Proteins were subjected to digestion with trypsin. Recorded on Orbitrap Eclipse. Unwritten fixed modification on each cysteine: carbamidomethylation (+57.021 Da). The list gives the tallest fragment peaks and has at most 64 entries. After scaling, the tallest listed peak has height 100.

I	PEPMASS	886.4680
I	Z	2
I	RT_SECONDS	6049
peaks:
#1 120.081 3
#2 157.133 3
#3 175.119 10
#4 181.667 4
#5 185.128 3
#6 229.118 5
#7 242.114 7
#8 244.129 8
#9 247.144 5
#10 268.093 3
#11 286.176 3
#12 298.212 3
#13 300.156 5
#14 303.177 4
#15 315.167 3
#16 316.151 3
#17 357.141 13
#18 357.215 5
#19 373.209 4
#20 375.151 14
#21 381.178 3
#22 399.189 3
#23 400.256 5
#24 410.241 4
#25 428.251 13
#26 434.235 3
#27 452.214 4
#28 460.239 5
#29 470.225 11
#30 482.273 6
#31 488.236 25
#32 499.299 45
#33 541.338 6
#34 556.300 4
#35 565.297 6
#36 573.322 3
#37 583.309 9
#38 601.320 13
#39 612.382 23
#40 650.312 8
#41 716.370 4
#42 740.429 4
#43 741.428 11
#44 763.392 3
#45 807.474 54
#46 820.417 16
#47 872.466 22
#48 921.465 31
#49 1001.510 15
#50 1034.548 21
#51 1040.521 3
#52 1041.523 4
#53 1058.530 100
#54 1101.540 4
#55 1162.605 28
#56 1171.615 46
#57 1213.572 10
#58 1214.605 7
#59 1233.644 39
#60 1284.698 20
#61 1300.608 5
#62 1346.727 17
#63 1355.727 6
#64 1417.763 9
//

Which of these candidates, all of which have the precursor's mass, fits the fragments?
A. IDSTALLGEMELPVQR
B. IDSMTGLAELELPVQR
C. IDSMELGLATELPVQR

Option: A; peptide: IDSTALLGEMELPVQR. b and y ions that find a matching peak: 15 for A, 7 for B and 7 for C.

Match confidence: 0.99
Peak assignments:
- 175.119: y1+
- 303.177: y2+
- 499.299: y4+
- 612.382: y5+
- 741.428: y6+
- 872.466: y7+
- 1001.510: y8+
- 1058.530: y9+
- 1171.615: y10+
- 1284.698: y11+
- 1355.727: y12+
- 229.118: b2+
- 316.151: b3+
- 488.236: b5+
- 601.320: b6+
- 482.273: y4-NH3+
- 1040.521: y9-H2O+
- 399.189: b4-H2O+
- 470.225: b5-H2O+
- 583.309: b6-H2O+
- 460.239: a5+
- 573.322: a6+
- 157.133: internal AL-CO
- 185.128: internal AL
- 286.176: internal TAL
- 298.212: internal ALL
- 300.156: internal LGE
- 373.209: internal STAL
- 375.151: internal DSTA
- 1041.523: y9-H2O+ 13C